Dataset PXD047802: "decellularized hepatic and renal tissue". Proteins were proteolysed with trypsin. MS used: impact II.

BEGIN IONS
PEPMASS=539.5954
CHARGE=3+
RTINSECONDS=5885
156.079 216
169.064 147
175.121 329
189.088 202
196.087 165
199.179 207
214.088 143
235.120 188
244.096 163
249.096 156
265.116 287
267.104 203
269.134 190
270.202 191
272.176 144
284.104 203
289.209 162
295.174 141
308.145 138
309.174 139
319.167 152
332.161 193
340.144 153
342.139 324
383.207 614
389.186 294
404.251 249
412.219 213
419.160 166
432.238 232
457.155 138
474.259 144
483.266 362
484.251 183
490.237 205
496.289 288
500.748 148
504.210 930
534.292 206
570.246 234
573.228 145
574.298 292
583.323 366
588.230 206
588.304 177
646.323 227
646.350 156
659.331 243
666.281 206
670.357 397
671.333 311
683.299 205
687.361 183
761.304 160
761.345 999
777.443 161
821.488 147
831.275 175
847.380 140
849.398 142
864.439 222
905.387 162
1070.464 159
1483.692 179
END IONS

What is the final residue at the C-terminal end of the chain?
Histidine (H).

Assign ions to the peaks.
156.08,y1+
383.21,y3+
496.29,y4+
583.32,y5+
670.36,y6+
412.22,b4+
483.27,b5+
646.32,b6+
761.35,b7+
267.10,y2-NH3+
389.19,internal PGAY
504.21,internal PGAYD

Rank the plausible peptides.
{"KEPGAYDWSSIVQH": 0.99}

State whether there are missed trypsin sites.
The chain stayed uncut after K1, which makes 1.

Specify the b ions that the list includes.
b4, b5, b6 and b7.